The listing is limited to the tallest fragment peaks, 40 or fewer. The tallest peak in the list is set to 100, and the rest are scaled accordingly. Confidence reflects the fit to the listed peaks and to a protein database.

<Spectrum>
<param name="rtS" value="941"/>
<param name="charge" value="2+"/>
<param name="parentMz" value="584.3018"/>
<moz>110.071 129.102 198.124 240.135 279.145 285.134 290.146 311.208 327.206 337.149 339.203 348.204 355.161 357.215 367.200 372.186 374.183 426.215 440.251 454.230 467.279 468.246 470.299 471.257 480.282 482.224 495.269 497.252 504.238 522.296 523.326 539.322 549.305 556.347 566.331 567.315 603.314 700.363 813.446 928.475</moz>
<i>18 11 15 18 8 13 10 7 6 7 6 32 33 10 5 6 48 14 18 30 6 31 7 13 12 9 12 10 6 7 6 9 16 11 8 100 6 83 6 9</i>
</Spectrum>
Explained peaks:
ion	m/z
b2	240.135
y2	290.146
b3-H2O	337.149
b3	355.161
KDL internal	357.215
a4	440.251
b4	468.246
b9++	497.252
y4	504.238
y5	603.314
y6	700.363
y7	813.446
y8	928.475
Top candidate: (-17.03)-QKDLPVVDDR
Match confidence: good
Modified residues: cyclisation to pyroglutamate on the N-terminus | Intensity explained: 36% | Backbone bonds with an ion: 7 of 9 | Order not fixed by the main ion series: Q1-K2, V7-D8

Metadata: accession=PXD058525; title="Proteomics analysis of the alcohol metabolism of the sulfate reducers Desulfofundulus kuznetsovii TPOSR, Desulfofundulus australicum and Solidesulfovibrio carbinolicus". Conditions of this sample: organism: Desulfofundulus kuznetsovii; strain: TPOSR; material: cells; genotype: wild type; treatment: electron donor: butanol; dose: 5 mM; medium: sulfate basal medium with cobalt and vitamin B12; time: mid-exponential phase; setting: 55 °C. The proteins underwent trypsin digestion. Instrument used: Orbitrap Exploris 480. Fragmentation used: HCD.